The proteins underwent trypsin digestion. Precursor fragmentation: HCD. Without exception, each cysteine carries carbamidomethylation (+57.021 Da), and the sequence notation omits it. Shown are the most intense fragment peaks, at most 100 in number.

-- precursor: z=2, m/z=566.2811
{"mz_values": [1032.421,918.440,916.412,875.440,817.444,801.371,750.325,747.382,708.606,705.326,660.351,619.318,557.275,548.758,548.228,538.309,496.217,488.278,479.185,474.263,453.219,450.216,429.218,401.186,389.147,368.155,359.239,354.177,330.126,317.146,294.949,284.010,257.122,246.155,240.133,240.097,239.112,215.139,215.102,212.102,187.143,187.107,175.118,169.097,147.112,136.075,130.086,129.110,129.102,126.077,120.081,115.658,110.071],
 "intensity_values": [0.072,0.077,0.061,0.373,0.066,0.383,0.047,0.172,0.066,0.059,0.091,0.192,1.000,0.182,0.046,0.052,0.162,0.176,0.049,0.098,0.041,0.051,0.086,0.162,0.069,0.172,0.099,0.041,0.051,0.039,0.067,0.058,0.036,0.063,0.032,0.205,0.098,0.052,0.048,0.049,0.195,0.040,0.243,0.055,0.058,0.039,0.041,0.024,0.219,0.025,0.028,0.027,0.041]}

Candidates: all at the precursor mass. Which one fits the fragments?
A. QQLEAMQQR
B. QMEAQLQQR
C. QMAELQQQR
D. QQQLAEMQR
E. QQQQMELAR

E - QQQQMELAR. Compare the matched b and y ions: 3 for A, 2 for B, 1 for C, 4 for D and 8 for E.

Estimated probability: 0.99
Interpreted peaks: y1+ (175.118); y2+ (246.155); y3+ (359.239); y4+ (488.278); y5+ (619.318); y6+ (747.382); y7+ (875.440); b2+ (257.122); y7-H2O++ (429.218); b2-H2O+ (239.112); b2-NH3+ (240.097); b3-NH3+ (368.155); b4-NH3+ (496.217); precursor-H2O++ (557.275); QME internal (389.147)